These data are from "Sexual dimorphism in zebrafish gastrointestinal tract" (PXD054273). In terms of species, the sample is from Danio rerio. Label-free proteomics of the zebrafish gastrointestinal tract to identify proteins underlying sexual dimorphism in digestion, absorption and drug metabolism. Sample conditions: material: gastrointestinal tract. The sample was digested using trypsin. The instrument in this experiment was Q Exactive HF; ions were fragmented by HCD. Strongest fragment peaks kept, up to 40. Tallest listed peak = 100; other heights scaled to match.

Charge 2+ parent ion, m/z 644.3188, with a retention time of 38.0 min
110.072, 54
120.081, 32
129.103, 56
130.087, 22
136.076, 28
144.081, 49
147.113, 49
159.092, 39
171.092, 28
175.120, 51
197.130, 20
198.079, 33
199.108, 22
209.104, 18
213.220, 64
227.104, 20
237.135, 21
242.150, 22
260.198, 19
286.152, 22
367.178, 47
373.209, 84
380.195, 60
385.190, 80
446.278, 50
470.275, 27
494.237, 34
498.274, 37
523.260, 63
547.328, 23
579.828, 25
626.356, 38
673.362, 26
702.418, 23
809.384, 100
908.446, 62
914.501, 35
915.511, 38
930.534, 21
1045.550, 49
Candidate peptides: {"IEHVSIDGFDR": "99%"}
Calculated monoisotopic mass: 1286.6255 Da | Share of listed intensity explained: 29% | Cleavages seen: 5 of 10 | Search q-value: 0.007 | From protein: Low-density lipoprotein receptor-related protein 2 (lrp2b, A0A8M9Q8X3) | Residues: 889-899 | Taxon: Danio rerio | Neutral mass: 1286.623 Da
Interpreted peaks: immonium H at 110.07 | immonium F at 120.08 | y1+ at 175.12 | b3+ at 380.20 | y4+ at 494.24 | y9++ at 523.26 | y7+ at 809.38 | y8+ at 908.45